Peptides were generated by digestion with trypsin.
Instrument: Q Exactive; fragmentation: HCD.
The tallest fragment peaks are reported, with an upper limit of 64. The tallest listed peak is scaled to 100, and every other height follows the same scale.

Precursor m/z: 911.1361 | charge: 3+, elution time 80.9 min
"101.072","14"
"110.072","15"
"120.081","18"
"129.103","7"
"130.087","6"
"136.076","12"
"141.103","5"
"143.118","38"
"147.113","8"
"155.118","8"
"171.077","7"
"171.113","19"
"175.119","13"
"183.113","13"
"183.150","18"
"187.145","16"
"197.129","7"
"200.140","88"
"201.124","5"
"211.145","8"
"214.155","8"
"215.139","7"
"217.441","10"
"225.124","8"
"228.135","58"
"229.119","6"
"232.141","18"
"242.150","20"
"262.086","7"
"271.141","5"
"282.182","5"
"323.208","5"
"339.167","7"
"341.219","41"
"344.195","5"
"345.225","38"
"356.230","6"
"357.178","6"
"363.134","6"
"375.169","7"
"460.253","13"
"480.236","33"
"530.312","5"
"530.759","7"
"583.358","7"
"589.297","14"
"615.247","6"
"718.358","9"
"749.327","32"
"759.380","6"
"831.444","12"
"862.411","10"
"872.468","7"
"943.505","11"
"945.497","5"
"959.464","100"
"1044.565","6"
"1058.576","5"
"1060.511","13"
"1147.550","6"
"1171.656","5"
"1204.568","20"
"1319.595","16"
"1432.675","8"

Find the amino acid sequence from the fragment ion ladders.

The precursor, m/z 911.1361 with charge state 3+, has neutral mass 2730.386 Da.

Stepping through the y ions from the C-terminus, beginning from water plus a proton (19.018):
y1 175.119: +156.101 = R
y2 232.141: +57.022 = G
y3 345.225: +113.084 = L/I
y4 460.253: +115.028 = D
y5 589.297: +129.044 = E
y6 749.327: +160.030 = C(+57.02)
y7 862.411: +113.084 = L/I
y8 959.464: +97.053 = P
y9 1060.511: +101.047 = T
y10 1147.550: +87.039 = S
y11 1204.568: +57.018 = G
y12 1319.595: +115.027 = D
y13 1432.675: +113.080 = L/I
Beyond the last y ion, up to the whole peptide (MH+): 1298.72 = an open gap

b ions in order from the N-terminus, measured from a proton (1.007):
b2 228.135: +227.128 = a gap consistent with A + R, or L/I + N, or Q + V
b3 341.219: +113.084 = L/I
b 583.358: +242.139 = a gap consistent with E + L/I, or K + N
b 1058.576: +475.218 = an open gap
b 1171.656: +113.080 = L/I

Between the cleavages of b 1171.656 and y 1432.675, by the precursor mass: 128.07 = Q

Sequence with mass gaps: [gap 227.128]L[gap 242.139][gap 475.218]LQLDGSTPLC(+57.02)EDLGR. Mass does not tell L from I, so L stands for either.

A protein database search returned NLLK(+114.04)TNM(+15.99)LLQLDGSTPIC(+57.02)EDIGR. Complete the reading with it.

The gap of 227.128 is NL, calculated 227.127.
The gap of 242.139 is K(+114.04), calculated 242.138.
The gap of 475.218 is TNM(+15.99)L, calculated 475.210.
Whole peptide: calculated 2730.368 Da, measured 2730.386.

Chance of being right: 0.99
Ion assignments:
959.464	y8
200.140	a2
228.135	b2
341.219	b3
345.225	y3
143.118	internal IG-CO
480.236	y8++
749.327	y6
1204.568	y11
242.150	internal LQ
171.113	internal IG
183.150	internal PI-CO
232.141	y2
1319.595	y12
101.072	immonium Q
589.297	y5
1060.511	y9
460.253	y4
175.119	y1
862.411	y7
211.145	internal PI
214.155	internal LQ-CO
1432.675	y13
583.358	b4
530.759	y9++
262.086	internal NM(+15.99)
375.169	y6++
356.230	internal LK(+114.04)
615.247	internal PIC(+57.02)ED
363.134	internal TNM(+15.99)
229.119	internal LD
357.178	internal QLD
1147.550	y10
201.124	internal LD-CO
1058.576	b8
323.208	b3-H2O
1171.656	b9
344.195	internal K(+114.04)T